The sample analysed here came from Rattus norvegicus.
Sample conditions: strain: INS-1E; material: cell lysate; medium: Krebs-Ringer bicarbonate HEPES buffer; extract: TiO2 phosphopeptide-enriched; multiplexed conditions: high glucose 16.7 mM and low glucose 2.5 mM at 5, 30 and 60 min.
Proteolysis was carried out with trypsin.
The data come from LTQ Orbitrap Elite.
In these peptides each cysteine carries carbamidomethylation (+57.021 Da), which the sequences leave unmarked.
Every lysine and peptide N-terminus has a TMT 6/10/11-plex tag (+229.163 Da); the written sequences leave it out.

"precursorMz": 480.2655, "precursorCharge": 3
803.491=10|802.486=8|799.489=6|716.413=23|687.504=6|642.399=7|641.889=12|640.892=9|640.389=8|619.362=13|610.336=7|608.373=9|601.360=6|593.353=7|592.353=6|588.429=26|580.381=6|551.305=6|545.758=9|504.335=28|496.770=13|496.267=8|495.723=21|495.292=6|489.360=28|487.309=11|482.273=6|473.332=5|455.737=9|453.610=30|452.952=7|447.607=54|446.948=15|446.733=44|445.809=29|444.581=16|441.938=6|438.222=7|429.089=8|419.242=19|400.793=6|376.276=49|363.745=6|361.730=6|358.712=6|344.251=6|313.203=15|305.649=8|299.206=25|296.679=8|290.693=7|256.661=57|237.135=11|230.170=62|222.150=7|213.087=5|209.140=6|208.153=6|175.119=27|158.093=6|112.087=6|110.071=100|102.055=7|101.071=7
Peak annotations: 230.170 -> intact tag, 256.661 -> b3-98^2, 447.607 -> precursor-98^3, 376.276 -> y1, 504.335 -> y2, 716.413 -> y4, 419.242 -> b6-98^2, 313.203 -> b4-98^2, 619.362 -> y3, 487.309 -> y2-17, 305.649 -> b3^2, 222.150 -> b2^2, 101.071 -> imm Q, 358.712 -> y4^2, 112.087 -> imm R-17, 361.730 -> b5-98^2
Leading candidate: RGS[+79.9663]LPDQK [0.99]
Formula: C53[13C]8H106N15[15N]2O20P
Monoisotopic mass: 1437.7747 Da
Error: -0.0 ppm
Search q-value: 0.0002
Precursor neutral mass: 1437.775 Da
Order taken from the database: R1-G2